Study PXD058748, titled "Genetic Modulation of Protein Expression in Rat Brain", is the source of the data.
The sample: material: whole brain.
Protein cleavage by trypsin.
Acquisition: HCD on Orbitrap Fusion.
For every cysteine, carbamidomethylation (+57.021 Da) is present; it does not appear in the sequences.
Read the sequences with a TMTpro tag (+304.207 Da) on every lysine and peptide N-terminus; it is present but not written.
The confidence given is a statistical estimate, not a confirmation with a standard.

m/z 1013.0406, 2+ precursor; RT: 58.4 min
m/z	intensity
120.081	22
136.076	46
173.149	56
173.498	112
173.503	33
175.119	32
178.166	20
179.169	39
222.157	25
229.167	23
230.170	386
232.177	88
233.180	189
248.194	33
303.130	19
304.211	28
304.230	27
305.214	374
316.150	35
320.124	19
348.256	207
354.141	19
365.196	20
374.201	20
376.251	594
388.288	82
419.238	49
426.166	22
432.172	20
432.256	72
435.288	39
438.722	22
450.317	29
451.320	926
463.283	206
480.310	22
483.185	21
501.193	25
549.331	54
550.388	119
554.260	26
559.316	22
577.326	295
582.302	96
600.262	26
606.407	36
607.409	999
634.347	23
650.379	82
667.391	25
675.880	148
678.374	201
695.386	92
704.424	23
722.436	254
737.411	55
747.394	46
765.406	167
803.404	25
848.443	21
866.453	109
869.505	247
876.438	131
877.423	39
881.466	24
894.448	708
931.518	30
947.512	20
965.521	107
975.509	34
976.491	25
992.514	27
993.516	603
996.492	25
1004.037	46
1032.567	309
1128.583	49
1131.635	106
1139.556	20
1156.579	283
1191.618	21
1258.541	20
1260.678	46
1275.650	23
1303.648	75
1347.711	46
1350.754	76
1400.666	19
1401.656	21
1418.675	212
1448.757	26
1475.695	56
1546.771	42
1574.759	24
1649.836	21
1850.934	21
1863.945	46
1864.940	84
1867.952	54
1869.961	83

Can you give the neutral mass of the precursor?
It comes to 2024.067 Da, via (m/z − 1.00728) × 2.

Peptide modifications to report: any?
No, there is none to report.

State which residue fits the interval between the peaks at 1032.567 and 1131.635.
That is a gap of 99.068, so it matches valine (V) (residue mass 99.068).

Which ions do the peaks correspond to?
451.32  y1
550.39  y2
607.41  y3
722.44  y4
869.51  y5
1032.57  y6
1131.64  y7
1260.68  y8
1347.71  y9
1448.76  y10
1649.84  y12
376.25  b1
463.28  b2
577.33  b3
678.37  b4
765.41  b5
894.45  b6
993.52  b7
1156.58  b8
1303.65  b9
1418.68  b10
1475.70  b11
1574.76  b12
704.42  y4-H2O
559.32  b3-H2O
747.39  b5-H2O
876.44  b6-H2O
877.42  b6-NH3
975.51  b7-H2O
976.49  b7-NH3
1139.56  b8-NH3
1400.67  b10-H2O
1401.66  b10-NH3
348.26  a1
435.29  a2
549.33  a3
650.38  a4
737.41  a5
866.45  a6
965.52  a7
1128.58  a8
1275.65  a9
1546.77  a12
1004.04  parent-H2O++
303.13  int SNT
316.15  int SEV
320.12  int FDG
426.17  int YFD
432.17  int NTSE
483.19  int YFDG
120.08  imm F
136.08  imm Y
305.21  intact tag

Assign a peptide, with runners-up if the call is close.
ASNTSEVYFDGVK
Confidence: firm, 99%